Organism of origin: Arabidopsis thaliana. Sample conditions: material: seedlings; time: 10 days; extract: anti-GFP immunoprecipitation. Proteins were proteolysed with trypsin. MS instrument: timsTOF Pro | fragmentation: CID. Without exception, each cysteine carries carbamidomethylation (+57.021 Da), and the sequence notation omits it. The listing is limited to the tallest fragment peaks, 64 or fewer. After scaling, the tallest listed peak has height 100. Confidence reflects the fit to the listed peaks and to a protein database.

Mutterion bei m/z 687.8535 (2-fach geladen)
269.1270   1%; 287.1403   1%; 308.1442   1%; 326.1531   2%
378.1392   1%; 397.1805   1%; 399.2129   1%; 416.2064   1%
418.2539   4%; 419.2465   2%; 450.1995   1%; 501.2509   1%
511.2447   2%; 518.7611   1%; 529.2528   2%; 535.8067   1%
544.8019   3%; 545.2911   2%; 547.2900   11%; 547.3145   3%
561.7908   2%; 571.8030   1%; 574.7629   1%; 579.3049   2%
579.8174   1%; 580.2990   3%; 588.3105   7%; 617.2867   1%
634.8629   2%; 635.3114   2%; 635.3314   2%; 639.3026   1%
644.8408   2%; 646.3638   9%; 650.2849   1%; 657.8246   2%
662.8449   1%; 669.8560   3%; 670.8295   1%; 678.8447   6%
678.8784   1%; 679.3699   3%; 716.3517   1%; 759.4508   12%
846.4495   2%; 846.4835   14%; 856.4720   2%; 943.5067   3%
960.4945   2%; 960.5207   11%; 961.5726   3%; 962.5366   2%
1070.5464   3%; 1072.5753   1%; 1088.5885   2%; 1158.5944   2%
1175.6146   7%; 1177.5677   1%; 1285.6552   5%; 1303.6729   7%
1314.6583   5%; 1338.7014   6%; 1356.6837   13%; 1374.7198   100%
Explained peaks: 1374.72: prec; 846.48: y7; 759.45: y6; 960.52: y8; 547.29: y4; 646.36: y5; 588.31: y10^2+; 1175.61: y10; 1303.67: y11; 678.84: prec-H2O^2+; 1285.66: y11-H2O; 418.25: y3; 943.51: y8-NH3; 544.80: y9^2+; 1158.59: y10-NH3; 579.30: y10-H2O^2+; 1088.59: y9; 529.25: b5; 397.18: b4-H2O; 287.14: b3; 269.13: b3-H2O; 501.25: a5
Likeliest peptide: AQSQNSLVEKDR (confidence 99%)
Modifications: none | Formula: C55H95N19O22 | Theoretical neutral mass: 1373.6899 Da | Precursor error: +1.8 ppm | Matched intensity: 70% | Backbone bonds with an ion: 9 of 11 | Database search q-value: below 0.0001 | Observed mass: 1373.692 Da